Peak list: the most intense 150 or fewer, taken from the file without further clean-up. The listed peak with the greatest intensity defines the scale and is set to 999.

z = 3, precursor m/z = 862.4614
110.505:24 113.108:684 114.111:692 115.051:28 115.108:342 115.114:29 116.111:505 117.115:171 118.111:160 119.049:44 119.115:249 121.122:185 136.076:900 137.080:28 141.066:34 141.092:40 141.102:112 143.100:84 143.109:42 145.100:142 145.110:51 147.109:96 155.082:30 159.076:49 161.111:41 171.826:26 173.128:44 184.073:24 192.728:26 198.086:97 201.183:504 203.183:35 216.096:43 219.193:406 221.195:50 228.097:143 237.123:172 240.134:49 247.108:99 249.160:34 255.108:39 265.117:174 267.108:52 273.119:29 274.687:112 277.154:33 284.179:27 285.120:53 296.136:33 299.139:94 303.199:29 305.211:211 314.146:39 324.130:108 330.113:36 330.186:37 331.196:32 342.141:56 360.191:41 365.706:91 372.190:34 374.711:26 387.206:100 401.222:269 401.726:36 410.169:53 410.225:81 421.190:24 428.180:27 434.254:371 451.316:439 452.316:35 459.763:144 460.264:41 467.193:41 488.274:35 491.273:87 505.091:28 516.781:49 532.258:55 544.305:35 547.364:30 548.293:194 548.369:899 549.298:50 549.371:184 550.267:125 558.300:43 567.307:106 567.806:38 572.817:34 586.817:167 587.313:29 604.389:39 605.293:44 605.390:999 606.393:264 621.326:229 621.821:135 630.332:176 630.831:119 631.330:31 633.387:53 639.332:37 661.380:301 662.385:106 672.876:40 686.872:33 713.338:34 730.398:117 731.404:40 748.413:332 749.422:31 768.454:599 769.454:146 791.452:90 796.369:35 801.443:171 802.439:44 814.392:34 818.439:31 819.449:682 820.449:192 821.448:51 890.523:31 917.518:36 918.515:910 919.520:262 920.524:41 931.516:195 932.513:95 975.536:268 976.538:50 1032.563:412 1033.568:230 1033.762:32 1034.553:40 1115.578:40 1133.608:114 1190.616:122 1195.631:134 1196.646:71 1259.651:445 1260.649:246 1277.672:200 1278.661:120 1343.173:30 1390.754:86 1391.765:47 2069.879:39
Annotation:
451.316	y1 +K[+304.2054]
548.369	y2 +P
274.687	y2^2+
605.390	y3 +G
303.199	y3^2+
768.454	y4 +Y
931.516	y5 +Y
516.781	y6^2+ +T
1195.631	y7 +Y
434.254	b1 +[+304.2054]-E
491.273	b2 +G
548.293	b3 +G
661.380	b4 +I
748.413	b5 +S
819.449	b6 +A
918.515	b7 +V
975.536	b8 +G
1032.563	b9 +G
1133.608	b10 +T
1190.616	b11 +G
1277.672	b12 +S
1390.754	b13 +I
730.398	b5-H2O
801.443	b6-H2O
1259.651	b12-H2O
633.387	a4
791.452	a6
890.523	a7
115.051	int. GG
141.066	int. SA-H2O
155.082	int. GP
159.076	int. SA
198.086	int. GGT-H2O
216.096	int. GGT
237.123	int. YT-CO
247.108	int. YT-H2O
249.160	int. IY-CO
265.117	int. YT
273.119	int. GGTG
277.154	int. IY
410.169	int. YTY-H2O
428.180	int. YTY
136.076	imm. Y
305.211	tag ion
113.108	tag reporter
114.111	tag reporter
115.108	tag reporter
115.114	tag reporter
116.111	tag reporter
117.115	tag reporter
118.111	tag reporter
119.115	tag reporter
121.122	tag reporter
137.080	imm. Y isotope
452.316	y1 isotope
549.298	b3 isotope
549.371	y2 isotope
606.393	y3 isotope
662.385	b4 isotope
731.404	b5-H2O isotope
749.422	b5 isotope
769.454	y4 isotope
802.439	b6-H2O isotope
820.449	b6 isotope
821.448	b6 2nd isotope
919.520	b7 isotope
920.524	b7 2nd isotope
932.513	y5 isotope
976.538	b8 isotope
1033.568	b9 isotope
1260.649	b12-H2O isotope
1391.765	b13 isotope
Peptide: [+304.2054]-EGGISAVGGTGSIYTYYGPK[+304.2054]
Certainty: confident, 99%
Modifications: an iTRAQ 8-plex tag on the N-terminus and an iTRAQ 8-plex tag on K20
Chemical formula: C103[13C]14H181N27[15N]2O36
Calculated monoisotopic mass: 2584.3634 Da
Error: -0.4 ppm
Share of listed intensity explained: 73%
Cleavages seen: 19 of 19
Order taken from the database: none

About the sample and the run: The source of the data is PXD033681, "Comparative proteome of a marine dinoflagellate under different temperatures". The sample was prepared from Prorocentrum donghaiense. Sample details: material: cells; medium: K medium in filtered seawater (30 psu); itraq mix: 19, 22, 25 and 28 °C, two biological replicates each. Peptides were generated by digestion with trypsin. Measured on Q Exactive (HCD).